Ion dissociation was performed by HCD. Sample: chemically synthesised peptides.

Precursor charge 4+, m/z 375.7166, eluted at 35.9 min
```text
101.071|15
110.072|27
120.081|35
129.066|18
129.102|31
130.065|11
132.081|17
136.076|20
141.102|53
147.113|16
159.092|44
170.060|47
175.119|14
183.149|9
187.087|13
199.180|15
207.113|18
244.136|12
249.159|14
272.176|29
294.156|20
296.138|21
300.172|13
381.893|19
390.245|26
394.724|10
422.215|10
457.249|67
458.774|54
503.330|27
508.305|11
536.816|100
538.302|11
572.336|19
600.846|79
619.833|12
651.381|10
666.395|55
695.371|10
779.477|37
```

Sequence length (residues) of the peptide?
13 residues.

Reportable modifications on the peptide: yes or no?
No.

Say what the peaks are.
147.113 is y1 +K, 390.245 is y3 +SR, 503.330 is y4 +L, 666.395 is y5 +Y, 779.477 is y6 +L, 458.774 is y7++ +H, 508.305 is y8++ +V, 536.816 is y9++ +G, 572.336 is y10++ +A, 381.893 is y10+++, 600.846 is y11++ +G, 300.172 is b2 +LW, 129.102 is y1-H2O, 272.176 is a2, 101.071 is GA-CO internal, 129.066 is GA internal, 294.156 is GVH internal, 110.072 is imm. H, 136.076 is imm. Y, 159.092 is imm. W

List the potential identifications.
LWGAGVHLYLSRK
Confidence: near certain, 99%

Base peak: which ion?
m/z 536.816 is assigned as y9++, that is, the last 9 residues (GVHLYLSRK), charge 2+.

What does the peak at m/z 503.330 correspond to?
m/z 503.330 is due to y4, that is, the last 4 residues (LSRK), charge 1+.